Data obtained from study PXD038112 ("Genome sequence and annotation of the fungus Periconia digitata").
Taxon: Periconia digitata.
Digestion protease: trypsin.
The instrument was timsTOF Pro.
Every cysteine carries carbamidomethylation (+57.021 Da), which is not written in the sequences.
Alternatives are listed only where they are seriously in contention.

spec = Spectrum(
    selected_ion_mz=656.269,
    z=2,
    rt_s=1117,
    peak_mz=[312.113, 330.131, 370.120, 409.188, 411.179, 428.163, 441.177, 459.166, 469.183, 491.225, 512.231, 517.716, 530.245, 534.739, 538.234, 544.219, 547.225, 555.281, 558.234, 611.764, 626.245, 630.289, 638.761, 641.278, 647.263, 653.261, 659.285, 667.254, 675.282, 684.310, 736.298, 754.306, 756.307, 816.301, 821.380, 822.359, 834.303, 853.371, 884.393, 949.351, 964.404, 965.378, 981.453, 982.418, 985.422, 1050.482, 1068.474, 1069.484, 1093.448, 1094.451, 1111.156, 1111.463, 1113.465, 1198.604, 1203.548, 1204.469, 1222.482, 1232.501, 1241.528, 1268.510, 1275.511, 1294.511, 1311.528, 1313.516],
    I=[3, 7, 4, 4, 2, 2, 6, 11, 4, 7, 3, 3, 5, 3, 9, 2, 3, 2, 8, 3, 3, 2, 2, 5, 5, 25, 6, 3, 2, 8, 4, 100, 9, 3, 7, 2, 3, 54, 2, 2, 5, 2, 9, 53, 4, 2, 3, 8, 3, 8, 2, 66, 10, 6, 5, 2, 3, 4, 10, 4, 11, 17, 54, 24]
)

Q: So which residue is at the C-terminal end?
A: K, that is, lysine.

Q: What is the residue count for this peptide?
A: The peptide is 11 residues long.

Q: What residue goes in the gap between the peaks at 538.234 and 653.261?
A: The gap equals 115.027 and corresponds to aspartate (D), which has a residue mass of 115.027.

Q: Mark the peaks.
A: 754.306 (y(6)) | 1111.463 (y(9)) | 853.371 (y(7)) | 982.418 (y(8)) | 653.261 (y(5)) | 459.166 (b(4)) | 756.307 (b(7)-H2O) | 538.234 (y(4)) | 1094.451 (y(9)-NH3) | 558.234 (b(5)) | 330.131 (b(3)) | 659.285 (b(6)) | 641.278 (b(6)-H2O) | 964.404 (y(8)-H2O) | 647.263 (precursor-H2O²⁺) | 530.245 (a(5)) | 736.298 (y(6)-H2O) | 409.188 (y(3)) | 547.225 (y(9)-H2O²⁺) | 1222.482 (y(10)-H2O) | 312.113 (b(3)-H2O) | 1093.448 (y(9)-H2O) | 965.378 (y(8)-NH3)

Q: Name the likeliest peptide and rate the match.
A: AEEEVTDEMMK
Posterior probability: 0.99
Other candidates: none in contention

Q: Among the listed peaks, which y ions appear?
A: y3, y4, y5, y6, y7, y8 and y9.

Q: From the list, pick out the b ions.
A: b3, b4, b5 and b6.

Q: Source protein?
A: asparagine synthase (glutamine-hydrolyzing) (PDIGIT_LOCUS11297, A0A9W4UNM5), residues 503 to 513.

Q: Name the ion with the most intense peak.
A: m/z 754.306 = y(6); the last 6 residues (TDEMMK), charge 1+.